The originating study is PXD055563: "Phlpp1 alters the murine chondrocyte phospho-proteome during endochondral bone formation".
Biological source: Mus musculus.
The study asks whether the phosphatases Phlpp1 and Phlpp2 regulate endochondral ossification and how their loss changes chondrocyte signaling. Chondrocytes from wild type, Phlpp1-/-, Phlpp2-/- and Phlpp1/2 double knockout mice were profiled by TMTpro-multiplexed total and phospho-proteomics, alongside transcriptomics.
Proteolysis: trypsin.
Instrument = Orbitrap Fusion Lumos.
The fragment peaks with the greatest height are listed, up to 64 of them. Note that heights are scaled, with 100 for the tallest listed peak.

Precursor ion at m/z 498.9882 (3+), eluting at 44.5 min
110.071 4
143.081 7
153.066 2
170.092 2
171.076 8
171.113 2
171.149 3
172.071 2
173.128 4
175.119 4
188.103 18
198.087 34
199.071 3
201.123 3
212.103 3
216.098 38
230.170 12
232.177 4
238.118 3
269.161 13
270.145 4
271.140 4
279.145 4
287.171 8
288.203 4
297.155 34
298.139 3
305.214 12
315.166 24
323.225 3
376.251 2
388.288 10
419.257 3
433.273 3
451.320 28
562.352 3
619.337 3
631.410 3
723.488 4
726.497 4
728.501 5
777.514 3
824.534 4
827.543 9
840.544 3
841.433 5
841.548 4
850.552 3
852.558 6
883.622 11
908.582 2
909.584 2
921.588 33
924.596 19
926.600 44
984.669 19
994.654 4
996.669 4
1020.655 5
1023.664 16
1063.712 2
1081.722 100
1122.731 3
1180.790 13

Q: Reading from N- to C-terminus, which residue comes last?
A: Residue: lysine (K).

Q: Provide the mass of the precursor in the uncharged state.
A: Multiplying (m/z − 1.00728) by 3 gives a neutral mass of 1493.943 Da.

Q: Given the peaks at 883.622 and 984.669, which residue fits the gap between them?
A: The distance between the peaks is 101.047, which fits the residue mass of threonine (T), 101.048.

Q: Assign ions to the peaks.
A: 173.13 internal-TV-28; 188.10 a2; 198.09 b2-18; 199.07 b2-17; 201.12 internal-TV; 216.10 b2; 287.17 a3; 297.16 b3-18; 298.14 b3-17; 305.21 intact tag; 315.17 b3; 451.32 y1; 631.41 internal-PTK[TMTpro]; 883.62 y2; 984.67 y3; 1063.71 y4-18; 1081.72 y4; 1180.79 y5

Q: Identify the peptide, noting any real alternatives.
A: NTVVPTK[TMTpro]K[TMTpro] - very high, 99%

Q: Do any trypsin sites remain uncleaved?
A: Yes: after K7 (1 in all).

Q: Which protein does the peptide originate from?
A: Endoplasmic reticulum chaperone BiP (Hspa5, P20029), residues 441 to 448.

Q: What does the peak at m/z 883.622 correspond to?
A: The m/z 883.622 peak is y2, meaning the last 2 residues (KK), charge 1+.

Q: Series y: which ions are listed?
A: y1, y2, y3, y4 and y5.